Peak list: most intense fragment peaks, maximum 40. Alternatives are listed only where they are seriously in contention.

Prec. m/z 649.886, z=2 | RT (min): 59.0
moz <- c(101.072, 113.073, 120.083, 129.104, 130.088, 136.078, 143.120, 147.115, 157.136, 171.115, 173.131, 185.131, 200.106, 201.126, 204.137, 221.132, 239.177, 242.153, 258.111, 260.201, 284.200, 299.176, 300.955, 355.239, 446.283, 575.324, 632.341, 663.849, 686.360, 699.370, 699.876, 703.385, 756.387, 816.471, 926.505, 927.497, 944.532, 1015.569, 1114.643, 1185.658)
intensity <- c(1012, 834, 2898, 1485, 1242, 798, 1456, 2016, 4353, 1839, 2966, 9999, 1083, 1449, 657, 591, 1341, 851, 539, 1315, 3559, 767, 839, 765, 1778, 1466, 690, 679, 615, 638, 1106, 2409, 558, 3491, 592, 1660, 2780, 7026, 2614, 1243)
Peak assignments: 147.115 y1 | 260.201 y2 | 446.283 y3 | 575.324 y4 | 703.385 y5 | 816.471 y6 | 944.532 y7 | 1015.569 y8 | 1114.643 y9 | 185.131 b2 | 284.200 b3 | 355.239 b4 | 129.104 y1-H2O | 130.088 y1-NH3 | 686.360 y5-NH3 | 927.497 y7-NH3 | 157.136 a2 | 143.120 int AV-CO | 171.115 int AV | 200.106 int AQ | 242.153 int QL | 258.111 int QE | 299.176 int VAQ | 101.072 immonium Q
Leading candidate: LAVAQLQEWLK [99%]
Chemical formula: C61H99N15O16
Theoretical neutral mass: 1297.7394 Da
Matched intensity: 76%
Cleavages seen: 9 of 10
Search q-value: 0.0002
Protein: Prephenate dehydrogenase (RAK27_03170, A0AAW9JZR2)
Neutral mass: 1297.757 Da
Order taken from the database: L1-A2

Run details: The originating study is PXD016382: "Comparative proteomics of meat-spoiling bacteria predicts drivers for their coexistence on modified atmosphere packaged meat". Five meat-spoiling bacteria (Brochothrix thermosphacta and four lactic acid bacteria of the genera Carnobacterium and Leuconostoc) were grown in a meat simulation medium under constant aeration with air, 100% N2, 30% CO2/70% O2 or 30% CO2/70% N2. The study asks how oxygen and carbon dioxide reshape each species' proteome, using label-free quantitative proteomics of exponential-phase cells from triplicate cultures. Sample conditions: material: bacterial cells; medium: meat simulation medium; time: exponential growth phase. The proteins underwent trypsin digestion. Fragmentation was carried out by HCD, with Q Exactive HF-X as the instrument.